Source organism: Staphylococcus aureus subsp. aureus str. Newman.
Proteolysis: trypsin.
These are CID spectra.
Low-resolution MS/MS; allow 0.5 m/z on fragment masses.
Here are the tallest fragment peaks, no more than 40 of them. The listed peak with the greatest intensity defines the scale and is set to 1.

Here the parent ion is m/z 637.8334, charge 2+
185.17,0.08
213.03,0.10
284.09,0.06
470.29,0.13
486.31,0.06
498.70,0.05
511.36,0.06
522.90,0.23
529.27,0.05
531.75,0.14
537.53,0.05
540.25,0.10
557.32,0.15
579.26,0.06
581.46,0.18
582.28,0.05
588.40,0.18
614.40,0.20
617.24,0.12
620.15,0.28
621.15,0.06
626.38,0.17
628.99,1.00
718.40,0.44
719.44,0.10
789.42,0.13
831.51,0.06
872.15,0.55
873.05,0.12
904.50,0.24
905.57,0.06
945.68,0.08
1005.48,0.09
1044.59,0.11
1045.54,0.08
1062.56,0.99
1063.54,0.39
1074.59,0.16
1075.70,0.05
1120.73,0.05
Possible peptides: {"VIGTDYDNIVR[Label:13C(6)15N(4)]": "very strong"}
Mods: a heavy SILAC label on R11
Molecular formula: C49[13C]6H89N11[15N]4O19
Monoisotopic mass: 1273.6542 Da
Error: -1.5 ppm
Matched intensity: 55%
Backbone bonds with an ion: 8 of 10
Protein's organism: Staphylococcus aureus
Measured neutral mass: 1273.652 Da
Marked peaks: 628.99 precursor-H2O++, 1062.56 y9, 1063.54 y9 M+1, 904.50 y7, 522.90 y9-H2O++, 588.40 y10++, 626.38 y5, 531.75 y9++, 789.42 y6, 1044.59 y9-H2O, 1005.48 y8, 579.26 y10-H2O++, 486.31 b5, 511.36 y4, 905.57 y7 M+1, 284.09 y2